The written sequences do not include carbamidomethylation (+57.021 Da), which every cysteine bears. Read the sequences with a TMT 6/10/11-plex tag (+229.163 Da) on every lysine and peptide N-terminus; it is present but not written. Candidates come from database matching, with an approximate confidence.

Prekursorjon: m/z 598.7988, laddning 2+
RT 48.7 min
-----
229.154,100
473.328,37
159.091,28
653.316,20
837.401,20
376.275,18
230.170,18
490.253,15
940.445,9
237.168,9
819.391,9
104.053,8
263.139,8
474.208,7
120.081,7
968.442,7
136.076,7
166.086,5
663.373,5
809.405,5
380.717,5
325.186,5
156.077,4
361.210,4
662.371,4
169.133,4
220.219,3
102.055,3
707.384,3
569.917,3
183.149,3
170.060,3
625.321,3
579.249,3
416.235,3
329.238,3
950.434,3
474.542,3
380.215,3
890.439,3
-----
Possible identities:
  MEYPSMPL | firm
PTMs: only the fixed ones
Molecular formula: C51[13C]4H86N9[15N]O15S2
Explained intensity: 56%
Backbone bonds with an ion: 5 of 7
From protein: Peroxiredoxin (DQK91_00535, A0A6P1ZPG7)
Organism: Oceanidesulfovibrio marinus
Cleavage: one end was not made by the enzyme
Stretches of unproven order: P4-S5, P7-L8
Annotated peaks: Imm-E (102.055), Imm-M (104.053), Imm-Y (136.076), y2 (229.154), intact tag (230.170), b1 (361.210), b2 (490.253), a3 (625.321), b3 (653.316), a5 (809.405), b5-H2O (819.391), b5 (837.401), a6 (940.445), b6-H2O (950.434), b6 (968.442)

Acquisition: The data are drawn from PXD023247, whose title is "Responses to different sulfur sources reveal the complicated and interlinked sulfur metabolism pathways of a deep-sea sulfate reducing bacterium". Sample organism: Oceanidesulfovibrio marinus. Sample details: run type: fraction series; strain: CS1; material: cells. Proteolysis was carried out with trypsin. The peptide ions were fragmented by HCD; the mass spectrometer was Q Exactive Plus.